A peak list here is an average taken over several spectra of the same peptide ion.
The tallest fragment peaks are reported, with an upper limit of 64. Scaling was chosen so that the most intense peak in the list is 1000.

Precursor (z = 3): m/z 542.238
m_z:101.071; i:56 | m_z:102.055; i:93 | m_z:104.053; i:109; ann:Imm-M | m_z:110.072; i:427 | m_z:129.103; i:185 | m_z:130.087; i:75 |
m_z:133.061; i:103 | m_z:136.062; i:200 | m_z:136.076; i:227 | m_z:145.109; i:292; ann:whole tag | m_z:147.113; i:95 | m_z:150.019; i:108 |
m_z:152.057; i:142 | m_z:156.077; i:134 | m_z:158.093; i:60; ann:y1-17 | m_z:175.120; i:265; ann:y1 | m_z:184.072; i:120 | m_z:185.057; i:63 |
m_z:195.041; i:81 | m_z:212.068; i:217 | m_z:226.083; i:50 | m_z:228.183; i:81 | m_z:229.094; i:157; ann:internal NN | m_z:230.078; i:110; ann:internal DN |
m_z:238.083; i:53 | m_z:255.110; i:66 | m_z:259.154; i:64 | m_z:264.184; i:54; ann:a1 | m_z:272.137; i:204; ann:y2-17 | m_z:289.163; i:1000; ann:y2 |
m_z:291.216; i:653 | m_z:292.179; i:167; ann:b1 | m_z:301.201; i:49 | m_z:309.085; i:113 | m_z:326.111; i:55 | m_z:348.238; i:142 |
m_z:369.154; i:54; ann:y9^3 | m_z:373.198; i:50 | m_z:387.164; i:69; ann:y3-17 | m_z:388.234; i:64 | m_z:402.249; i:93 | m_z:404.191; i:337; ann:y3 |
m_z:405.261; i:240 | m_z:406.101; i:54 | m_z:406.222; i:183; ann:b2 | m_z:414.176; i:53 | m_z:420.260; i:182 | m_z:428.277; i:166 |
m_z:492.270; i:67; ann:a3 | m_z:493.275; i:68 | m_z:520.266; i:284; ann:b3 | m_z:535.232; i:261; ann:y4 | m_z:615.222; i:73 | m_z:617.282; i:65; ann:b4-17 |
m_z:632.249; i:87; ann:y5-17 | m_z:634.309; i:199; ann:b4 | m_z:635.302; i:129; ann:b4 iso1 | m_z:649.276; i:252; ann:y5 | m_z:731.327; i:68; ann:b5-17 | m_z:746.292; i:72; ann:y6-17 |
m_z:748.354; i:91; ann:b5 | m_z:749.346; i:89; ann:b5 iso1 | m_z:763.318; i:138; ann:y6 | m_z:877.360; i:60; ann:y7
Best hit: [+144.1021]-FNNNNNNNMDNR
Posterior probability: 0.99
Mods: an iTRAQ 4-plex tag on the N-terminus
Calculated monoisotopic mass: 1623.6930 Da
Bonds covered: 11 of 11
Residues the ladder does not order: none

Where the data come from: Sample origin: Plasmodium falciparum. These are HCD spectra.